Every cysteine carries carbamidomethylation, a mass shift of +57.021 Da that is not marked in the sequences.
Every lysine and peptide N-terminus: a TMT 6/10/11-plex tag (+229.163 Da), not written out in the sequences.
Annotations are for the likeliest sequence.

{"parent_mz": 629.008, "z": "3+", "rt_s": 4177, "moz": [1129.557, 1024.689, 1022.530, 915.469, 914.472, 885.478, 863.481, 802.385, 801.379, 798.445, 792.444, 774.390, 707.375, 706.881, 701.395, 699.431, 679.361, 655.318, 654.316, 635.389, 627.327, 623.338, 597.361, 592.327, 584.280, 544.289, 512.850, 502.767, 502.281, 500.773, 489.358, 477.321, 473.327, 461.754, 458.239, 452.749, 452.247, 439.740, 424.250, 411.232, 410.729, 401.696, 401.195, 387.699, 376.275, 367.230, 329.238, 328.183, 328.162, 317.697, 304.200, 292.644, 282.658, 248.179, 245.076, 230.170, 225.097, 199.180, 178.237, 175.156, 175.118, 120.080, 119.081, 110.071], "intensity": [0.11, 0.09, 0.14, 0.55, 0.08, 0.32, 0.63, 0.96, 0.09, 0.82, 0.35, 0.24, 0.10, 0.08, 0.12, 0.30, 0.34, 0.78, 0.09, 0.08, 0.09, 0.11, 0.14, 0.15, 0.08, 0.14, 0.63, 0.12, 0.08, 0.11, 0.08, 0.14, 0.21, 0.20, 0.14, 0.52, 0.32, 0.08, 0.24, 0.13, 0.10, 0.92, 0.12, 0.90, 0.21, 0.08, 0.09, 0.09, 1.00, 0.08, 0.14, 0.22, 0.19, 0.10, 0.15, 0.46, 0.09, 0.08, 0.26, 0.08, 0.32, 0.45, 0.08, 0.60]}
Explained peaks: y1 +R (175.118) | y7 (701.395) | y8 +P (798.445) | y9 +S (885.478) | y10 +H (1022.530) | b3 +SFQ (592.327) | b4 +S (679.361) | b5 +L (792.444) | b6 +A (863.481) | b7^2 +H (500.773) | b8^2 +S (544.289) | y10-H2O^2 (502.767) | parent-NH3^3 (623.338) | imm. H (110.071) | imm. F (120.080) | intact tag (230.170)
Plausible peptides:
1) SFQSLAHSPGLVAADR: 99%
Neutral mass: 1884.002 Da
Order taken from the database: S1-Q3, G10-D15

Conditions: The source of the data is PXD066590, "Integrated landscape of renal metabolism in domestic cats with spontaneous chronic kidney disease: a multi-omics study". The specimen is from Felis catus. Conditions of this sample: material: kidney cortex. Peptides were produced with trypsin as the protease. These spectra were measured on Orbitrap Fusion Lumos.